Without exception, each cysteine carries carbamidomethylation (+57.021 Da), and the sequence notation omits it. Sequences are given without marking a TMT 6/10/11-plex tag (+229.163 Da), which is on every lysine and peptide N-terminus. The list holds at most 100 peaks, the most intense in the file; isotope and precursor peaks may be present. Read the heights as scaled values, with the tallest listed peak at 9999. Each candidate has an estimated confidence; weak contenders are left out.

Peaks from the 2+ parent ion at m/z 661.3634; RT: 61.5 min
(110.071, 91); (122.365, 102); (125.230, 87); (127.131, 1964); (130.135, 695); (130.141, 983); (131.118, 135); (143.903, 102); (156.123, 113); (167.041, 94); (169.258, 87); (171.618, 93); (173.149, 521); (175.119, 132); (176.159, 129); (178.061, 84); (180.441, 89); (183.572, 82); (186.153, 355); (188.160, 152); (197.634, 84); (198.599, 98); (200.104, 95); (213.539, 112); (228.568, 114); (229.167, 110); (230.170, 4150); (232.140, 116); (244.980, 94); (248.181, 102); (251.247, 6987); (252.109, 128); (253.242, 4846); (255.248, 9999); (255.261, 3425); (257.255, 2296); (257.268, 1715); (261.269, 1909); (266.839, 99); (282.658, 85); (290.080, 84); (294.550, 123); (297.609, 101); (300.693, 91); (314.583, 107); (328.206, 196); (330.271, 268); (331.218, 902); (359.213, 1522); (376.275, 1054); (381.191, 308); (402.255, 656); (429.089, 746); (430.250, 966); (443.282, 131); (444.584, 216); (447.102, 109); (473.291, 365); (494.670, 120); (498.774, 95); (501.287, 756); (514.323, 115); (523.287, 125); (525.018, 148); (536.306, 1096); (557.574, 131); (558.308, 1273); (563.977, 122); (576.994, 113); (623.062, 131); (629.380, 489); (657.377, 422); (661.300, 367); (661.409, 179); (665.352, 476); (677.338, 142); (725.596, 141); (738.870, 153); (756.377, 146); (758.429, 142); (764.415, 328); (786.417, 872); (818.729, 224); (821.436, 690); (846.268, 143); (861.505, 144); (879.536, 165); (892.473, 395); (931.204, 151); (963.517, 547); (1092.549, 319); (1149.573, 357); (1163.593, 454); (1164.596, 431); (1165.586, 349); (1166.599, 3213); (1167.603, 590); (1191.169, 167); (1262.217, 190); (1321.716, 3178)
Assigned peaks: y1 376.275 | y2 536.306 | y3 665.352 | y4 764.415 | y5 821.436 | y6 892.473 | y7 963.517 | b1 359.213 | b2 430.250 | b3 501.287 | b4 558.308 | b5 657.377 | b6 786.417 | a1 331.218 | a2 402.255 | a3 473.291 | a5 629.380 | a6 758.429 | p 1321.716 | cleaved tag 230.170 | tag reporter 127.131 | tag reporter 130.135 | tag reporter 130.141
Rank 1: EAAGVECK (99%)
Modified residues: only the fixed ones
Monoisotopic mass: 1320.7113 Da
Matched intensity: 34%
Precursor neutral mass: 1320.712 Da
Order not fixed by the main ion series: none

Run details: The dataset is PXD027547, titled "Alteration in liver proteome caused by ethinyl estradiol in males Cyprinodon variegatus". The origin of the sample is Cyprinodon variegatus. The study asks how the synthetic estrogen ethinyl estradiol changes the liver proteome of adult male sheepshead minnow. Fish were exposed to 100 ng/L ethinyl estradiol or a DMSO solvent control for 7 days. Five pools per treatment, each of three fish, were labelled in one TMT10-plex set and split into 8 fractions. Conditions of this sample: run type: fraction series; material: liver; sex: male; TMT mix: 5 ethinyl estradiol 100 ng/L pools and 5 solvent control (DMSO) pools; time: 7 days exposure. The protease used was trypsin. What were the spectra measured on? LTQ Orbitrap Elite.